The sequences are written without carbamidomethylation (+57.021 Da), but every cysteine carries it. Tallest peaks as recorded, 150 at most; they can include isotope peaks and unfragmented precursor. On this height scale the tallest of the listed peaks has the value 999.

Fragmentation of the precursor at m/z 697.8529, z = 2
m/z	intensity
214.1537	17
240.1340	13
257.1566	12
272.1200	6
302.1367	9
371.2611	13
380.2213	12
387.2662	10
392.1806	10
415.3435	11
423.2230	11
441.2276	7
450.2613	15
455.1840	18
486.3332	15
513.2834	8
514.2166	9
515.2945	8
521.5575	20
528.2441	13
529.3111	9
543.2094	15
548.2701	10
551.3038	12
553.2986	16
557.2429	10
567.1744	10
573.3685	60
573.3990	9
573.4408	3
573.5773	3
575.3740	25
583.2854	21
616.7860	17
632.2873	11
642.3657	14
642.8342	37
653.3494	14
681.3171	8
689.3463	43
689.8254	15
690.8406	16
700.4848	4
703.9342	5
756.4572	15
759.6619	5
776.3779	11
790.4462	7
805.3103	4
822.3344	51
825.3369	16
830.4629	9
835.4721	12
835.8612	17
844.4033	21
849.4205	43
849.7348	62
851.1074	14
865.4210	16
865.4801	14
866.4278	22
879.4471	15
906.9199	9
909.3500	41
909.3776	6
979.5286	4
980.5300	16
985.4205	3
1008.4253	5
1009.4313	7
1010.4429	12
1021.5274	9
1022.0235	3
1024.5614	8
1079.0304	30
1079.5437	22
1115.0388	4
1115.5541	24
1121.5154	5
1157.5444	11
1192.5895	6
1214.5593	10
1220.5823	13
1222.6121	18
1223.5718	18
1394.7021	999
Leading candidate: RCGWFDSVLVR
Confidence: fairly high, 90%
Mods: only the fixed ones
Elemental formula: C62H95N19O16S
Calculated monoisotopic mass: 1393.6925 Da
Mass error: -0.9 ppm
Explained intensity: 14%
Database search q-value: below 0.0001
Source protein: Adenylosuccinate synthetase (purA, B8H3C9)
Location: 304-314
Organism: Caulobacter vibrioides
Observed mass: 1393.691 Da
Residues whose order the peaks leave open: R1-G3, F5-D6
Assigned peaks: 573.3685 = y(5), 822.3344 = b(6), 689.3463 = precursor-NH3(2+), 909.3500 = b(7), 455.1840 = b(7)(2+), 543.2094 = b(4)-NH3, 486.3332 = y(4), 1220.5823 = b(10), 257.1566 = y(2)-NH3, 835.4721 = y(7), 387.2662 = y(3), 1021.5274 = y(8), 1192.5895 = a(10), 1008.4253 = b(8), 1121.5154 = b(9), 805.3103 = b(6)-NH3

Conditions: Taxonomy: Caulobacter vibrioides NA1000. Digestion was done with trypsin. Which instrument? timsTOF Pro.